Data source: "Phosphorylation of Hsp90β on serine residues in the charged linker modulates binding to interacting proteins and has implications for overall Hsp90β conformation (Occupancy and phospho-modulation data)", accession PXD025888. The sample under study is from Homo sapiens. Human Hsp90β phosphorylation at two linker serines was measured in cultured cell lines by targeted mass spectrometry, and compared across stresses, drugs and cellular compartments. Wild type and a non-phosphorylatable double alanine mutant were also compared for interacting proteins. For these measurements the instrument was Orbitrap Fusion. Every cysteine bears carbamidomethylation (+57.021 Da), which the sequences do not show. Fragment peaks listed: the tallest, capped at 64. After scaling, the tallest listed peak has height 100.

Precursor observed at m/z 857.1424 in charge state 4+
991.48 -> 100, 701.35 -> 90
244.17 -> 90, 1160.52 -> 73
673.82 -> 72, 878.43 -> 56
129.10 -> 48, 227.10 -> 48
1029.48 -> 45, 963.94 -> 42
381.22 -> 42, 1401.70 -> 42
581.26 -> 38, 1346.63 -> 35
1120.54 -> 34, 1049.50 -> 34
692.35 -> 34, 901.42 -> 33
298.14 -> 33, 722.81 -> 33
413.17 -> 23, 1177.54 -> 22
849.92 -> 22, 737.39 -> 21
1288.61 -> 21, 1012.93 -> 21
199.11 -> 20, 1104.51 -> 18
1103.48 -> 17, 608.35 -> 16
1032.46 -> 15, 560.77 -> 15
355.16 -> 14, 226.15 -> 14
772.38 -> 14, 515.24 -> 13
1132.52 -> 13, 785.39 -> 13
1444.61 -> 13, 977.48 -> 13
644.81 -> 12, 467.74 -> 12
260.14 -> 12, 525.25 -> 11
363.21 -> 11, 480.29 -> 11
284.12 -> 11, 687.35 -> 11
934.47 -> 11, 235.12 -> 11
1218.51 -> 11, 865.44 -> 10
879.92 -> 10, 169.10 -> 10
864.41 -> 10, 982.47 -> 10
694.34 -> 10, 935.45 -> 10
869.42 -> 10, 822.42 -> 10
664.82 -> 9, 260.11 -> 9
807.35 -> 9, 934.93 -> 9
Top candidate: VCLRNEEQMKLPAEGPEPEADS[+79.9663]QEQVHPK (confidence 99%)
Mods: phosphorylation on S22 | Monoisotopic mass: 3424.5429 Da | Error: -0.7 ppm | Explained intensity: 91% | Bonds covered: 18 of 28 | Taxon: Homo sapiens | Order not shown by the fragments: V1-C2, L3-E6, P12-A13, P16-E17, P18-E19, A20-D21, S22-Q23, P28-K29
Explained peaks: y1-H2O 129.10; PA internal 169.10; PE-CO internal 199.11; y2-H2O 226.15; PE internal 227.10; HP internal 235.12; y2 244.17; b2 260.11; MK internal 260.14; EGP internal 284.12; PAE internal 298.14; PAEG internal 355.16; y3-H2O 363.21; y3 381.22; EGPE internal 413.17; y8-H3PO4(2+) 467.74; y4 480.29; b8(2+) 515.24; y9-H3PO4(2+) 525.25; y10-H3PO4(2+) 560.77; PAEGPE internal 581.26; y5 608.35; b10(2+) 644.81; y12-H3PO4(2+) 673.82; b11-H2O(2+) 692.35; b11(2+) 701.35; y12(2+) 722.81; y6 737.39; b6 772.38; b13(2+) 785.39; b14(2+) 849.92; b15-H2O(2+) 869.42; b15(2+) 878.43; b7 901.42; y8-H3PO4 934.47; y18-H3PO4(2+) 963.94; b17-H2O(2+) 982.47; b17(2+) 991.48; y18(2+) 1012.93; b8 1029.48; y8 1032.46; y9-H3PO4 1049.50; b19(2+) 1104.51; y10-H3PO4 1120.54; a9 1132.52; b9 1160.52; y10 1218.51; b10 1288.61; y12-H3PO4 1346.63; b11 1401.70; y12 1444.61